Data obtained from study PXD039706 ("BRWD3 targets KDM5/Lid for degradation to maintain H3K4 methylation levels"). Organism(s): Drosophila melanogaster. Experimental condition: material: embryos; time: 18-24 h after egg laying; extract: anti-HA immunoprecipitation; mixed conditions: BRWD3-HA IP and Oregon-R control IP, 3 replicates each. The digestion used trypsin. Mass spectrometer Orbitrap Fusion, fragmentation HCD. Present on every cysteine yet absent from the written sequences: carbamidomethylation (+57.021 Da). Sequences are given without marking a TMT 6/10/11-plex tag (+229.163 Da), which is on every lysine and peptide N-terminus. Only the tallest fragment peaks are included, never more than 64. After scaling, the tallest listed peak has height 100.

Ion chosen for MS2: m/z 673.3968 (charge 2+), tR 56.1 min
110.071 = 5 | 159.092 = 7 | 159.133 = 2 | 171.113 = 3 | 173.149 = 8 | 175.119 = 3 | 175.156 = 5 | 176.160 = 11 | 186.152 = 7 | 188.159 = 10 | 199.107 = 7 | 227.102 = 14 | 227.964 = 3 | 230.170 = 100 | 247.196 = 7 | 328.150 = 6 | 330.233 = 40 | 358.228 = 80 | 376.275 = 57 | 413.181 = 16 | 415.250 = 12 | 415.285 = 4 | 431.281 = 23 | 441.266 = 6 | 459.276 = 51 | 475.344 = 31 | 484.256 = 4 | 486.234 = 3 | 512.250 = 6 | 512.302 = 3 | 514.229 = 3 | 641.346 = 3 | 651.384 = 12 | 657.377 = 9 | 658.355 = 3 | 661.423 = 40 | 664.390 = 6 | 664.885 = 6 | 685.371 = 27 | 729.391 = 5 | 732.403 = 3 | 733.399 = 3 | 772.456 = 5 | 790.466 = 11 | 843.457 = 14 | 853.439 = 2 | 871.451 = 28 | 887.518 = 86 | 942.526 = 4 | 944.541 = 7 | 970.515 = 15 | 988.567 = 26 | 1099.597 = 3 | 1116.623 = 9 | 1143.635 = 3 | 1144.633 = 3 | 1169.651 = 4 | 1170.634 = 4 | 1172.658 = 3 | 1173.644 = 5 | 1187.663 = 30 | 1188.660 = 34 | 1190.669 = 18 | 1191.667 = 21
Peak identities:
y1 376.28
y2 475.34
y3 661.42
y4 790.47
y5 887.52
y6 988.57
b1 358.23
b2 459.28
b4 685.37
b5 871.45
b6 970.52
y4-H2O 772.46
b2-H2O 441.27
b5-H2O 853.44
a1 330.23
a2 431.28
a4 657.38
a5 843.46
a6 942.53
parent-H2O++ 664.39
parent-NH3++ 664.89
TP-CO internal 171.11
TP internal 199.11
PE internal 227.10
TPE internal 328.15
PEW internal 413.18
PEWV internal 512.25
TPEW internal 514.23
imm(W) 159.09
whole tag 230.17
Candidate: QTPEWVK - 99%
Modifications: only the fixed ones
Chemical formula: C57[13C]8H102N12[15N]2O16
Intensity explained: 74%
Bonds covered: 6 of 6
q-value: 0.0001
Stretches of unproven order: none